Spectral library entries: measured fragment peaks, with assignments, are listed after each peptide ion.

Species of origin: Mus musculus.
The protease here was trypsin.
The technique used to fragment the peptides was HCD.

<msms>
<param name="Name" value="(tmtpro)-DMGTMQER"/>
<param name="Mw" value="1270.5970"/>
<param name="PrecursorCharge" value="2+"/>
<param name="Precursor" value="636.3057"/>
<mz>123.386 123.497 123.832 124.055 158.092 175.119 230.170 232.177 233.180 258.108 260.106 269.124 287.135 304.162 380.156 397.183 398.167 415.194 420.241 432.220 529.207 546.235 551.283 563.261 608.304 614.292 627.301 627.791 665.324 681.357 691.341 709.351 721.329 808.347 812.396 822.380 834.358 835.344 840.392 852.370 857.418 940.457 950.372 967.396 968.451 1039.430 1042.440 1067.441 1069.509 1092.452 1093.445 1096.452 1097.494 1098.460 1099.462 1109.471 1110.468 1111.468 1114.478 1116.486 1138.461 1139.465 1140.467 1145.482</mz>
<rel_int>27 40 16 19 64 310 38 20 21 16 25 26 37 26 18 27 24 27 205 18 18 14 35 23 50 57 103 23 16 26 54 169 51 17 24 30 13 26 142 737 16 14 16 45 105 51 65 14 17 24 87 39 123 35 47 133 590 999 411 462 21 39 67 29</rel_int>
<annotation>"" "" "" "" "y1-NH3" "y1" "" "" "" "" "" "" "y2-NH3" "y2" "" "" "" "y3-NH3" "b1" "y3" "" "y4-NH3" "b2" "y4" "b3" "" "precursor-H2O^2" "precursor-NH3^2" "" "a4" "b4-H2O" "b4" "y6" "" "a5" "b5-H2O" "y7-H2O" "y7-NH3" "b5" "y7" "" "a6" "" "" "b6" "" "" "" "" "" "" "" "b7" "" "" "" "" "" "" "" "" "" "" ""</annotation>
</msms>
Certainty: 0.99

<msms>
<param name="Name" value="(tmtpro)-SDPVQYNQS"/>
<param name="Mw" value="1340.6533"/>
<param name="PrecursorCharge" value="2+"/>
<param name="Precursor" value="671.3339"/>
<mz>136.076 175.119 181.060 199.071 216.098 217.082 226.082 230.170 234.108 243.108 247.107 261.087 264.134 275.102 278.113 284.124 292.129 296.088 302.666 305.214 313.113 314.098 315.166 331.125 348.151 352.202 387.715 388.162 389.145 392.246 406.172 416.231 433.272 451.320 452.236 459.151 477.161 490.262 507.273 582.359 604.236 604.326 614.382 618.812 637.362 675.399 690.356 703.394 720.422 729.409 803.458 831.452 853.437 897.499 898.502 966.519 994.516 1108.558 1180.553 1181.552 1182.553 1184.563 1185.564 1187.569</mz>
<rel_int>622 107 45 81 507 191 54 87 152 170 99 48 54 70 142 53 80 56 144 47 128 82 117 87 68 54 50 50 83 82 115 88 73 192 138 77 76 200 925 51 45 443 133 45 51 261 68 999 88 49 198 996 47 176 314 78 262 182 72 165 193 84 137 153</rel_int>
<annotation>"Imm-Y" "" "" "" "y2-H2O" "y2-NH3" "" "" "y2" "internal-NQ" "" "" "internal-QY-CO" "" "internal-YN" "" "internal-QY" "" "" "tag ion" "" "" "" "y3-NH3" "y3" "" "" "" "" "b1" "internal-QYN" "" "" "" "" "" "" "" "b2" "" "" "b3" "" "" "" "a4" "" "b4" "" "" "a5" "b5" "" "" "" "a6" "b6" "b7" "" "" "" "" "" ""</annotation>
</msms>
Certainty: 0.99